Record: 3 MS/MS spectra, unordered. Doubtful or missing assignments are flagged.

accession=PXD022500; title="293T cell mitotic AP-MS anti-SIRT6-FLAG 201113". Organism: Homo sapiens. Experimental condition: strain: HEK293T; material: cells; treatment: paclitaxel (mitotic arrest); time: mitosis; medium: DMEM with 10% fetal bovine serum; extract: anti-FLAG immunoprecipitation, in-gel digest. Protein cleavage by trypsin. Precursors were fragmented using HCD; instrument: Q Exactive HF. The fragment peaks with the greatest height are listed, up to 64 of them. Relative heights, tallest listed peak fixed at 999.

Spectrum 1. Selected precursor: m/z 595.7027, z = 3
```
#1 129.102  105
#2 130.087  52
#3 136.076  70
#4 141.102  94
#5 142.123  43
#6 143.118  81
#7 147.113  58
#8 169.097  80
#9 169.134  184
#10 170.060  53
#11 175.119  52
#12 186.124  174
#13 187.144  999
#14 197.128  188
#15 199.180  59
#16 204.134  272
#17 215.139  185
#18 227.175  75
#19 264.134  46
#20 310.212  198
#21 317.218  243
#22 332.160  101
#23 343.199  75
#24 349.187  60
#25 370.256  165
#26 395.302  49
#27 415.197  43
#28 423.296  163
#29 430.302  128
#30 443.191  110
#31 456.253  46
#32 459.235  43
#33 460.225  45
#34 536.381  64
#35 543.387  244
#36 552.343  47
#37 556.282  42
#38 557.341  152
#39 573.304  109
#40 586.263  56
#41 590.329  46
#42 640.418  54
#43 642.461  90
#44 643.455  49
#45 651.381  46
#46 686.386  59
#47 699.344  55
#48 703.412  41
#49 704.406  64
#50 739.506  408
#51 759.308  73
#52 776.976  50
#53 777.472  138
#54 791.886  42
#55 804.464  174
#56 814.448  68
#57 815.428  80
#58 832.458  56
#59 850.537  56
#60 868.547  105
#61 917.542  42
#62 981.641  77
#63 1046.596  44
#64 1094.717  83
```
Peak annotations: 147.113 y1 +K | 204.134 y2 +G | 317.218 y3 +L | 430.302 y4 +L | 543.387 y5 +L | 642.461 y6 +V | 739.506 y7 +P | 370.256 y7(2+) | 868.547 y8 +E | 981.641 y9 +L | 1094.717 y10 +L | 640.418 y11(2+) +K[+57.0215] | 215.139 b2 +TL | 343.199 b3 +Q | 804.464 b6 +YK[+57.0215]L | 917.542 b7 +L | 1046.596 b8 +E | 129.102 y1-18 | 130.087 y1-17 | 186.124 y2-18 | 850.537 y8-18 | 776.976 y13-18(2+) | 777.472 y13-17(2+) | 197.128 b2-18 | 187.144 a2 | 199.180 internal LL-28 | 227.175 internal LL | 310.212 internal PVL | 349.187 internal YK[+57.0215] | 423.296 internal PVLL | 536.381 internal PVLLL | 590.329 internal LQYK[+57.0215] | 136.076 Imm-Y
Possible identities:
1. TLQYK[+57.0215]LLEPVLLLGK, fairly high

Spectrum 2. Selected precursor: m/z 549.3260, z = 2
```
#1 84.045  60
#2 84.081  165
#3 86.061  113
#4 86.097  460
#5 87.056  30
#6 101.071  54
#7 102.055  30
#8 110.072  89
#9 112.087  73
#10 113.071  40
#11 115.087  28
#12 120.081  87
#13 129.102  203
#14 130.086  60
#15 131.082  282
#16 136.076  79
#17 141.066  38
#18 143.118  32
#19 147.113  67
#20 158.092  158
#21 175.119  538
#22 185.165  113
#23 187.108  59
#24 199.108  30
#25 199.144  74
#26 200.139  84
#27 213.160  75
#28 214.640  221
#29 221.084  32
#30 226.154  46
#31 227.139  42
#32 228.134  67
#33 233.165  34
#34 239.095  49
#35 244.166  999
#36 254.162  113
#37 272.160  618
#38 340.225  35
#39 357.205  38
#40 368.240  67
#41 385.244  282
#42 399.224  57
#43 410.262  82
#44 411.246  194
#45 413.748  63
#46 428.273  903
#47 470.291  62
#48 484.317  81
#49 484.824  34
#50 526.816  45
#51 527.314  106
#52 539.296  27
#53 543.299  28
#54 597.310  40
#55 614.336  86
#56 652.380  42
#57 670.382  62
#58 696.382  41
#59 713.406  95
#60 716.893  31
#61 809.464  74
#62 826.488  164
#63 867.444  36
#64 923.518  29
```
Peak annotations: 175.119 y1 +R | 428.273 y3 +PR | 543.299 y4 +D | 614.336 y5 +A | 713.406 y6 +V | 357.205 y6(2+) | 826.488 y7 +L | 413.748 y7(2+) | 470.291 y8(2+) +L | 272.160 b2 +[+57.0215]-TL | 385.244 b3 +L | 484.317 b4 +V | 670.382 b6 +AD | 158.092 y1-17 | 410.262 y3-18 | 411.246 y3-17 | 597.310 y5-17 | 696.382 y6-17 | 809.464 y7-17 | 131.082 a1 | 244.166 a2 | 185.165 internal LV-28 | 213.160 internal LV | 254.162 internal PR | 399.224 internal LVAD | 86.097 Imm-L/I | 112.087 Imm-R-17
Possible identities:
1. [+57.0215]-TLLVADPRR, medium

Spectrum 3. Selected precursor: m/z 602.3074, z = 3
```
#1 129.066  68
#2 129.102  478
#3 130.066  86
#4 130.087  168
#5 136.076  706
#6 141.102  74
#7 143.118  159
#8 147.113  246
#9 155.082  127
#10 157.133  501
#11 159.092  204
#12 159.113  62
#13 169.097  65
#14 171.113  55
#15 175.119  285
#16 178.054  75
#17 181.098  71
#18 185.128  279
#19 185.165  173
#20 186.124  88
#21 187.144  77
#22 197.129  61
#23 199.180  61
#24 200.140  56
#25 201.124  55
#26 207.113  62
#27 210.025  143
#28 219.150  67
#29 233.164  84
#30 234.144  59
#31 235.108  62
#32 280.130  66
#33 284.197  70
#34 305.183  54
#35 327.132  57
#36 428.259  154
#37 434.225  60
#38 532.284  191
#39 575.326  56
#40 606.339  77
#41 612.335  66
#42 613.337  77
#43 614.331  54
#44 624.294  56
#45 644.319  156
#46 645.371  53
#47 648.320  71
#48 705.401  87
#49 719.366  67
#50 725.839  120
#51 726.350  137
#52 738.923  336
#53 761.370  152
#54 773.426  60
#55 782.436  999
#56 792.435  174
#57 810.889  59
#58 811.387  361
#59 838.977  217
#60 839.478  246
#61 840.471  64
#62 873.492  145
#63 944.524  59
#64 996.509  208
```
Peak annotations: 147.113 y1 +K | 234.144 y2 +S | 305.183 y3 +A | 434.225 y4 +E | 648.320 y6 +VD | 811.387 y7 +Y | 996.509 y8 +K[+57.0215] | 644.319 y10(2+) +YQ | 725.839 y11(2+) +Y | 761.370 y12(2+) +A | 810.889 y13(2+) +V | 185.128 b2 +AL | 284.197 b3 +V | 129.102 y1-18 | 130.087 y1-17 | 157.133 a2 | 136.076 Imm-Y
Possible identities:
1. ALVAYYQK[+57.0215]YVDEASK, fairly high